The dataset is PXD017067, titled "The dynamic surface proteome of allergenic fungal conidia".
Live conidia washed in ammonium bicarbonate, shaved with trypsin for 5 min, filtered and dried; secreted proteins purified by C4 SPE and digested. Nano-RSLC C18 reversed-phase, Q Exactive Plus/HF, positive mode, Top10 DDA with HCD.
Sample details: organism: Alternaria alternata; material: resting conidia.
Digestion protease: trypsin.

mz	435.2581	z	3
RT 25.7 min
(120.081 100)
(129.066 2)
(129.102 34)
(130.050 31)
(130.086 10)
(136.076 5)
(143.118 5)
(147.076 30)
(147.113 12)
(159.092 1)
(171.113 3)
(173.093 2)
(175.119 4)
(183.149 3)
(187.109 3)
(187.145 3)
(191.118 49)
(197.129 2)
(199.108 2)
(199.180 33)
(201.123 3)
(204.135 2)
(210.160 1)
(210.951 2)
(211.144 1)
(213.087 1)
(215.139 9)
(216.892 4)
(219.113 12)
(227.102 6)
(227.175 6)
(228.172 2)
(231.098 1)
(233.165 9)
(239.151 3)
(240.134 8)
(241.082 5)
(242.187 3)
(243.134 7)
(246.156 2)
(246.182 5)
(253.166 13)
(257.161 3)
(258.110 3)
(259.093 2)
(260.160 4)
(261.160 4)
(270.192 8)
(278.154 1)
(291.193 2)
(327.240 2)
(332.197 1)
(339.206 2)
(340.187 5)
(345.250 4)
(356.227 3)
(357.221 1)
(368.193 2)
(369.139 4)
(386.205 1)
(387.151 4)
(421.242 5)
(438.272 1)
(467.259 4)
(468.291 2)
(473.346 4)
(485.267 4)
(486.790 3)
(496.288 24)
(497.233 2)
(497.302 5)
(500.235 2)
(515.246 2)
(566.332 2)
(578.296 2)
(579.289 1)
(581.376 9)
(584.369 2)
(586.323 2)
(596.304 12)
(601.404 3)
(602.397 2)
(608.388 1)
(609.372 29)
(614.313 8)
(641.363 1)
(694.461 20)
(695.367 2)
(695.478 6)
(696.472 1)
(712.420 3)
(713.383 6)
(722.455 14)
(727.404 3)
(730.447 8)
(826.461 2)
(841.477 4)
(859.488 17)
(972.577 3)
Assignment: AFLIEEQKVVK
Match confidence: 0.99
Also possible: n/a
PTMs: none; Theoretical neutral mass: 1302.7547 Da; Precursor mass error: -1.7 ppm; Intensity explained: 41%; Bond coverage: 9 of 10; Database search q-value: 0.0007; Measured neutral mass: 1302.752 Da
Peaks accounted for:
147.113  y1
246.182  y2
345.250  y3
473.346  y4
601.404  y5
730.447  y6
859.488  y7
972.577  y8
486.790  y8 2+
219.113  b2
332.197  b3
129.102  y1-H2O
130.086  y1-NH3
228.172  y2-H2O
327.240  y3-H2O
841.477  y7-H2O
421.242  y7-H2O 2+
191.118  a2
356.227  QKV internal
368.193  EQK-H2O internal
369.139  EEQ-H2O internal
386.205  EQK internal
387.151  EEQ internal
500.235  IEEQ internal
515.246  EEQK internal
120.081  imm(F)